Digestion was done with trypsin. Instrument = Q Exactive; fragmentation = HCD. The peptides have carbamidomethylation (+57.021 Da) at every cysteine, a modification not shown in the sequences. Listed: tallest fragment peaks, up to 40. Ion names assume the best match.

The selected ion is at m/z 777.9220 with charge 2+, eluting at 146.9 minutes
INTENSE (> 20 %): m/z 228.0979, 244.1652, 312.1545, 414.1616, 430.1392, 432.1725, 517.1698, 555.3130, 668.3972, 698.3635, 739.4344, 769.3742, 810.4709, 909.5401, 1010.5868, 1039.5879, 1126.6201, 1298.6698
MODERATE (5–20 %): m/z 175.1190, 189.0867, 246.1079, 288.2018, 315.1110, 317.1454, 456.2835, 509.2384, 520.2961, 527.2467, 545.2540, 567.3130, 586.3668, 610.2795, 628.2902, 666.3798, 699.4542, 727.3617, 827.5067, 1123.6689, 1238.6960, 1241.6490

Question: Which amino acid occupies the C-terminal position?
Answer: K, that is, lysine.

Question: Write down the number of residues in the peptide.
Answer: Number of residues: 16.

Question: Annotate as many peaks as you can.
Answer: {"b(2)": 189.0867, "b(3)-H2O": 228.0979, "y(2)": 244.1652, "b(3)": 246.1079, "int PVD": 312.1545, "b(4)": 317.1454, "b(5)-H2O": 414.1616, "b(5)": 432.1725, "b(6)-H2O": 527.2467, "b(6)": 545.2540, "y(5)": 555.3130, "b(7)-H2O": 628.2902, "y(6)": 668.3972, "b(8)-H2O": 727.3617, "y(7)": 739.4344, "y(8)": 810.4709, "y(9)": 909.5401, "y(10)": 1010.5868, "y(11)": 1123.6689, "y(12)": 1238.6960}

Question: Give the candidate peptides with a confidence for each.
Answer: STGADLTVAALPVDPK (confidence 99%)
Probable second peptide in the scan: CPGDSPDQLNALIR (2+, m/z 778.38): y(1) 175.1190, y(2) 288.2018, b(3) 315.1110, b(4) 430.1392, b(5) 517.1698, y(5) 586.3668, y(6) 699.4542, y(7) 827.5067, y(9) 1039.5879, y(10) 1126.6201, y(11) 1241.6490, y(12) 1298.6698